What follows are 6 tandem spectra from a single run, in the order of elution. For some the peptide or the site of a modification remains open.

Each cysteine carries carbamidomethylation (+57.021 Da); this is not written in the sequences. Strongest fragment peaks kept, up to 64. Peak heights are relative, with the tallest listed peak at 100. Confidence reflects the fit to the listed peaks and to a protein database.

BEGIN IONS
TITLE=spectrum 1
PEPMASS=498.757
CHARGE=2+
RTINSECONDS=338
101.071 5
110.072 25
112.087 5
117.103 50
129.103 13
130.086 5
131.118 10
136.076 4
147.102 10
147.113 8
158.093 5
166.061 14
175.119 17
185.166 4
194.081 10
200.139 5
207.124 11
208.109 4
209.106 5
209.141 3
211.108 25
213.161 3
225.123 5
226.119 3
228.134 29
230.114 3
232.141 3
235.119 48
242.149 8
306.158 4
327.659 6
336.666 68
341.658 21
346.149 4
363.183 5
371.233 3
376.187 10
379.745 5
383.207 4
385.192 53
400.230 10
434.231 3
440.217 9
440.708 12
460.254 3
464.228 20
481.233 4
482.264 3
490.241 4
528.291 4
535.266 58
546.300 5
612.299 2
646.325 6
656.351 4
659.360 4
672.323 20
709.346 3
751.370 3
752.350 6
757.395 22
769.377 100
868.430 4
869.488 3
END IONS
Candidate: VQPHATMGR
Probability: 0.99
Not ruled out: none found
Calculated monoisotopic mass: 995.4971 Da
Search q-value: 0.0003
Peak annotations:
101.07 → immonium Q
110.07 → immonium H
112.09 → immonium R-NH3
158.09 → y1-NH3
175.12 → y1
200.14 → a2
207.12 → int. PH-CO
211.11 → b2-NH3
226.12 → int. QP
228.13 → b2
232.14 → y2
235.12 → int. PH
306.16 → int. PHA
327.66 → y6-H2O^2
336.67 → y6^2
363.18 → y3
376.19 → y7-H2O^2
385.19 → y7^2
440.22 → y8-H2O^2
440.71 → y8-NH3^2
464.23 → y4
490.24 → precursor-NH3^2
535.27 → y5
672.32 → y6
751.37 → y7-H2O
752.35 → y7-NH3
769.38 → y7

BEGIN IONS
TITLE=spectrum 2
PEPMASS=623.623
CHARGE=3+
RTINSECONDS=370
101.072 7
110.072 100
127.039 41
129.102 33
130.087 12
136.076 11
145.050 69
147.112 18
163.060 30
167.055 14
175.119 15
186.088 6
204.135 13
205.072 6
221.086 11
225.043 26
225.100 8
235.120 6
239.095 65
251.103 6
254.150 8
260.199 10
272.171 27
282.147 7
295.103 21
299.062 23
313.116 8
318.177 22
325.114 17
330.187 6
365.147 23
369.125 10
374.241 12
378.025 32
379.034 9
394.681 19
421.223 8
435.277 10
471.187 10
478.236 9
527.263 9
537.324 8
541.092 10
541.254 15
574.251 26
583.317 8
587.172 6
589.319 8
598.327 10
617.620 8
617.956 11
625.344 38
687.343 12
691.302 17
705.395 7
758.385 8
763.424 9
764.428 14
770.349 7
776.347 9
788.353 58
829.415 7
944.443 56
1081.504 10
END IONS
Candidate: RSGTGDLAADHPGSNN[Deamidated]GGGK
Probability: 0.90
Not ruled out: none found
Calculated monoisotopic mass: 1867.8409 Da
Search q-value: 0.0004
Peak annotations:
110.07 → immonium H
129.10 → y1-H2O
130.09 → y1-NH3
147.11 → y1
204.14 → y2
318.18 → y4
394.68 → y9^2
471.19 → int. PGSNN[Deamidated]
541.25 → b11^2
574.25 → b6
617.62 → precursor-H2O^3
617.96 → precursor-H2O^3+i
687.34 → b7
691.30 → y8
758.39 → b8
770.35 → y9-H2O
776.35 → b16^2
788.35 → y9
829.42 → b9
944.44 → b10
1081.50 → b11

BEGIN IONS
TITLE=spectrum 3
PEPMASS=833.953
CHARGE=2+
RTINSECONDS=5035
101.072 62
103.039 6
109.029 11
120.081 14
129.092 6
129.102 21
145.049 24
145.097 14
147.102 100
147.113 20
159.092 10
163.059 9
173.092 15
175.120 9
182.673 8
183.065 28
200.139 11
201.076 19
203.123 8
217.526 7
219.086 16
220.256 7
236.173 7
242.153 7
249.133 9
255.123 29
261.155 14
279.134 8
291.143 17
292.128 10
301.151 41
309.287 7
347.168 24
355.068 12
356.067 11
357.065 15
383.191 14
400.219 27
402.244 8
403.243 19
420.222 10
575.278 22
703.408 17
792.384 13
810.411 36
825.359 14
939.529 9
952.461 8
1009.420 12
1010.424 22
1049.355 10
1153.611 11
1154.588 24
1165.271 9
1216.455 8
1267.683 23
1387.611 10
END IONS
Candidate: TAQVLTNKPAFSFGGK picked at isotope +1
Probability: 0.65
Not ruled out: TAQVLTN[Deamidated]KPAFSFGGK (0.25)
Peak annotations (top candidate):
101.07 → immonium Q
120.08 → immonium F
129.10 → y1-H2O
145.10 → a2
147.11 → y1
173.09 → b2
261.16 → y3
292.13 → int. SFG
301.15 → b3
383.19 → b4-NH3
400.22 → b4
810.41 → y8
1153.61 → y11

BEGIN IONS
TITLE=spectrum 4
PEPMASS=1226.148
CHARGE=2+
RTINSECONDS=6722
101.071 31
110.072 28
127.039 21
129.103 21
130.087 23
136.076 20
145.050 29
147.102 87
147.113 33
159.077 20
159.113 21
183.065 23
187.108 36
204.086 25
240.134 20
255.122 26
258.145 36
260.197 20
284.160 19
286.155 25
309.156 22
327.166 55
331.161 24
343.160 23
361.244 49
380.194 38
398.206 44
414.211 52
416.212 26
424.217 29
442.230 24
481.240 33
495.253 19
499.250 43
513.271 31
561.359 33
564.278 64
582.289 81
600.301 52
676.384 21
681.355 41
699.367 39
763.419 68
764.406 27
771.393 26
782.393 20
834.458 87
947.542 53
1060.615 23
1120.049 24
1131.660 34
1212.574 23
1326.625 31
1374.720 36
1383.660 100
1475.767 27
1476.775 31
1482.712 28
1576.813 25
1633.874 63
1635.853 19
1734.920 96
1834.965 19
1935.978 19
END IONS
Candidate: SVASATTVTGTTNEALLASDTVTLK
Probability: 0.99
Not ruled out: none found
Calculated monoisotopic mass: 2450.2752 Da
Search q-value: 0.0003
Peptide ends: one end was not made by the enzyme
Peak annotations:
129.10 → y1-H2O
130.09 → y1-NH3
147.11 → y1
159.08 → int. AS
159.11 → a2
187.11 → b2
240.13 → b3-H2O
258.15 → b3
260.20 → y2
327.17 → b4-H2O
331.16 → int. ASAT
361.24 → y3
398.21 → b5-H2O
416.21 → b5
499.25 → b6-H2O
561.36 → y5
600.30 → b7-H2O
676.38 → y6
699.37 → b8-H2O
763.42 → y7
834.46 → y8
947.54 → y9
1060.62 → y10
1131.66 → y11
1475.77 → y14
1476.78 → y14+i
1576.81 → y15
1633.87 → y16
1734.92 → y17

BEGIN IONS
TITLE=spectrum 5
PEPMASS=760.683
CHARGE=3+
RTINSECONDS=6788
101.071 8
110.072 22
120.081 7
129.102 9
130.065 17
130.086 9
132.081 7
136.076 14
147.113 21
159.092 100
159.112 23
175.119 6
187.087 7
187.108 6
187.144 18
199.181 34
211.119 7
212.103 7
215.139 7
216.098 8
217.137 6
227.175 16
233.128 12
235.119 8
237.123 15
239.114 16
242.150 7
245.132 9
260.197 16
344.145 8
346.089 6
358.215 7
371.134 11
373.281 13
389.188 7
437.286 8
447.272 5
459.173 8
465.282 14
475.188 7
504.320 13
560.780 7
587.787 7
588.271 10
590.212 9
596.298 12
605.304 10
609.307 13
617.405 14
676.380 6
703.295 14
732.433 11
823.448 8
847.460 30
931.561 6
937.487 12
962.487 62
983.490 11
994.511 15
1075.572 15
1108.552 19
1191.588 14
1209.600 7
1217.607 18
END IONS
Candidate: DSWADTIDSAPHAEYQAVFR picked at isotope +1
Probability: 0.60
Not ruled out: anything else (0.40)
Peak annotations:
101.07 → immonium Q
110.07 → immonium H
120.08 → immonium F
136.08 → immonium Y
159.09 → immonium W
175.12 → y1
371.13 → b3-H2O
560.78 → y9^2
609.31 → y10^2
983.49 → y8
1217.61 → y10

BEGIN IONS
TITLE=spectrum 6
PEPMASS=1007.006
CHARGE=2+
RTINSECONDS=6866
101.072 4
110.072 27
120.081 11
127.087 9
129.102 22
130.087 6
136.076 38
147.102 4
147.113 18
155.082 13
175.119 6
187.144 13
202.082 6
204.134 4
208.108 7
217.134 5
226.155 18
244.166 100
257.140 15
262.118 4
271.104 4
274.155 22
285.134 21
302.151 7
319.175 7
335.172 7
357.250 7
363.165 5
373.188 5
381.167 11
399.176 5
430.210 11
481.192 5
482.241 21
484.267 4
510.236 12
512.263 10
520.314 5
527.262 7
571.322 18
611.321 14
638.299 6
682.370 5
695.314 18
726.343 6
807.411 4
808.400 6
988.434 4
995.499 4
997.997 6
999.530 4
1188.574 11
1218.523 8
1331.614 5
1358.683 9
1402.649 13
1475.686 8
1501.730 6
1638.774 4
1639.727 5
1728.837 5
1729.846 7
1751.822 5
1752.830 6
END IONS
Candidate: QPGPFQGISTYTTDYIPK
Probability: 0.90
Not ruled out: none found
Calculated monoisotopic mass: 2011.9891 Da
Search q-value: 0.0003
Peak annotations:
101.07 → a1
120.08 → immonium F
127.09 → int. PG-CO
129.10 → y1-H2O
130.09 → y1-NH3
136.08 → immonium Y
147.11 → y1
155.08 → int. PG
208.11 → b2-H2O
226.16 → y2-H2O
244.17 → y2
302.15 → int. GPF
357.25 → y3
363.17 → b4-NH3
373.19 → int. PFQ
430.21 → int. GPFQ
481.19 → int. YTTD
510.24 → b5-NH3
520.31 → y4
527.26 → b5
638.30 → b6-NH3
695.31 → b7-NH3
807.41 → b8-H2O
808.40 → b8-NH3
995.50 → b10-H2O
998.00 → precursor-H2O^2
1188.57 → y10
1358.68 → y12
1475.69 → b14-H2O
1639.73 → b15-NH3
1751.82 → b16-H2O
1752.83 → b16-H2O+i

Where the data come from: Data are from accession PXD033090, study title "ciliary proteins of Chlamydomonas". Source species: Chlamydomonas reinhardtii. The sample: strain: 21gr (CC-1690, mt+); genotype: wild type; material: cilia. The enzyme used for digestion was trypsin. Data were collected with HCD fragmentation on Q Exactive HF.